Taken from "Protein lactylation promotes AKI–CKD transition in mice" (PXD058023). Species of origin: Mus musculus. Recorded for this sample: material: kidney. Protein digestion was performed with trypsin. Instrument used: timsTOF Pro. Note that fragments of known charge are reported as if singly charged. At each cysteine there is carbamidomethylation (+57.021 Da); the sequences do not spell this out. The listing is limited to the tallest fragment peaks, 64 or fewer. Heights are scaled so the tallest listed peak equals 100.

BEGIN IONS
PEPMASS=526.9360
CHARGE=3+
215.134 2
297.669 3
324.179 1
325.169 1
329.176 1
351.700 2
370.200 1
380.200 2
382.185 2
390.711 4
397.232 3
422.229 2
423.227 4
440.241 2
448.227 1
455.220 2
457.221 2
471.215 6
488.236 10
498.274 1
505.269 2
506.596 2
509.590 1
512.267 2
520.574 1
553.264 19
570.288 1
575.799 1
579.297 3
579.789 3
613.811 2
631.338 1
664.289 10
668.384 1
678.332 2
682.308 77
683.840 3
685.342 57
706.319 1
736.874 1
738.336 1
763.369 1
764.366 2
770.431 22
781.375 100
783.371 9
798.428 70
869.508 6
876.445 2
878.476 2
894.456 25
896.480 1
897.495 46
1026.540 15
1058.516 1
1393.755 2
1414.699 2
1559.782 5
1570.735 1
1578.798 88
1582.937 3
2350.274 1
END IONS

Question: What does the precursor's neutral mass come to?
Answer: Applying (m/z − 1.00728) × 3 yields 1577.786 Da.

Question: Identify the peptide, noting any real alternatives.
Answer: GRPCK(+86.04)IVEMSTSK
Probability correct: 90%

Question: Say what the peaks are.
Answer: 422.229 y4 | 553.264 y5 | 682.308 y6 | 781.375 y7 | 894.456 y8 | 471.215 b4 | 685.342 b5 | 798.428 b6 | 897.495 b7 | 1026.540 b8 | 579.297 b9²⁺ | 664.289 y6-H2O | 763.369 y7-H2O | 382.185 y7-H2O²⁺ | 876.445 y8-H2O | 390.711 b6-H2O²⁺ | 440.241 b7-H2O²⁺ | 570.288 b9-H2O²⁺ | 613.811 b10-H2O²⁺ | 1414.699 b12-H2O | 770.431 a6 | 869.508 a7 | 1578.798 precursor

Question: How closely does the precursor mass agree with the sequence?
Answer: The expected m/z is 526.9375, making the error -2.8 ppm.

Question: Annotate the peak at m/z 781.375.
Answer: The peak at m/z 781.375 is y7: the last 7 residues (VEMSTSK), charge 1+.

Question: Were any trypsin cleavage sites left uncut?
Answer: Zero missed sites.

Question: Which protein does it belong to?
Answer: Eukaryotic translation initiation factor 5A-1 (Eif5a, P63242), residues 35 to 47 (shared; other genes: 3).